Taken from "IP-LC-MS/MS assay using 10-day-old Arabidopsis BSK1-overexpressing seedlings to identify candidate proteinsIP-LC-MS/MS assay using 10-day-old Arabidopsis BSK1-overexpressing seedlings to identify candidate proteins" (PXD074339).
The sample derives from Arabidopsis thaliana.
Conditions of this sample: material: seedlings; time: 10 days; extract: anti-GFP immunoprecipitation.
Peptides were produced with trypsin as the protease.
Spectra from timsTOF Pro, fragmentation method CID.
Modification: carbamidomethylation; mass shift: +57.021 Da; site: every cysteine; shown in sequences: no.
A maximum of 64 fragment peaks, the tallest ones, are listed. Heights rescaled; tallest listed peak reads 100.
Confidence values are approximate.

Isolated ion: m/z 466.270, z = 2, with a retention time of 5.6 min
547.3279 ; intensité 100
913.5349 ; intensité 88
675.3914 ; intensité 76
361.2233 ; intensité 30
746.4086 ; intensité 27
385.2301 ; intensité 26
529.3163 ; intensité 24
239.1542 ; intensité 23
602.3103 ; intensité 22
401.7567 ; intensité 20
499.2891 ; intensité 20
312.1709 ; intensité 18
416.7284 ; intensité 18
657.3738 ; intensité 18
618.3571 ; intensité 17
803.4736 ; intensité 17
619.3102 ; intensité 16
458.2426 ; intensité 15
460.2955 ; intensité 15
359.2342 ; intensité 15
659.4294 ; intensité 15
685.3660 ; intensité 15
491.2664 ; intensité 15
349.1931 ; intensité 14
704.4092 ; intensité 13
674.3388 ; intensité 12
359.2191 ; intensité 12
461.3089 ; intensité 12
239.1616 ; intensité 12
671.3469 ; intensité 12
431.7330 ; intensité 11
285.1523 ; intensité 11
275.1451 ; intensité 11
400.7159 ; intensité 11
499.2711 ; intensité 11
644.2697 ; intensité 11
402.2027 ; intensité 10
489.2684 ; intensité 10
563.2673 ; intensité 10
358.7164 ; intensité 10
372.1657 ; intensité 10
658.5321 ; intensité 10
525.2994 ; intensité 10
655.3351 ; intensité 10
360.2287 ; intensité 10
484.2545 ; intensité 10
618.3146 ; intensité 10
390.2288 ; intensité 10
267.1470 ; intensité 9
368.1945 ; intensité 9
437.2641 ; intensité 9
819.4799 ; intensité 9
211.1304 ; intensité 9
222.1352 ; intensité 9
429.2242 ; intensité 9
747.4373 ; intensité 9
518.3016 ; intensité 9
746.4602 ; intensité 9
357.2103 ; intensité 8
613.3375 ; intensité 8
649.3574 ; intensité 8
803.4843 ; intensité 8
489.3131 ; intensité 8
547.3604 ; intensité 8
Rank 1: QKQSVSVR
Est. probability: 99%
Theoretical neutral mass: 930.5247 Da
Explained intensity: 34%
Bond coverage: 5 of 7
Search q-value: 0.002
Order not fixed by the main ion series: S6-R8
Annotated peaks:
222.1352  y4-NH3++
239.1542  b2-H2O
361.2233  y3
368.1945  b3-NH3
385.2301  b3
402.2027  internal QSVS
460.2955  y4
529.3163  y5-H2O
547.3279  y5
657.3738  y6-H2O
675.3914  y6
803.4736  y7